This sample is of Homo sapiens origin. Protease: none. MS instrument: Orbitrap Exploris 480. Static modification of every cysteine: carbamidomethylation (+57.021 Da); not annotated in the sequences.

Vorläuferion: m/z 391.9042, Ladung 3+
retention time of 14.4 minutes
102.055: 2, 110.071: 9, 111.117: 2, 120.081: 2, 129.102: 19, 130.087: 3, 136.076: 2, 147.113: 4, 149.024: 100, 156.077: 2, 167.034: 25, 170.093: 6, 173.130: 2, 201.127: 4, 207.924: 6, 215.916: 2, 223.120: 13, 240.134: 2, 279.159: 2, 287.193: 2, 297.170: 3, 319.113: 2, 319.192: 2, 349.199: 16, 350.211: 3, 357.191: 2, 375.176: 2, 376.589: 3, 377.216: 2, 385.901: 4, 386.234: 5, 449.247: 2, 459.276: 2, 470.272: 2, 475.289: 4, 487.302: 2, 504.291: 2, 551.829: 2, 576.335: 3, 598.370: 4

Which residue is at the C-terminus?
Lysine, written K.

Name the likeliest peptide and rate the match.
1. AERLKTSLQK 99%

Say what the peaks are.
{"imm. E": 102.055, "y(1)-H2O": 129.102, "y(1)-NH3": 130.087, "y(1)": 147.113, "b(3)-H2O^2+": 170.093, "b(6)^2+": 350.211, "b(3)": 357.191, "precursor-H2O^3+": 385.901, "precursor-NH3^3+": 386.234, "b(4)": 470.272, "y(4)": 475.289, "y(8)^2+": 487.302, "y(9)^2+": 551.829, "y(5)": 576.335, "b(5)": 598.370}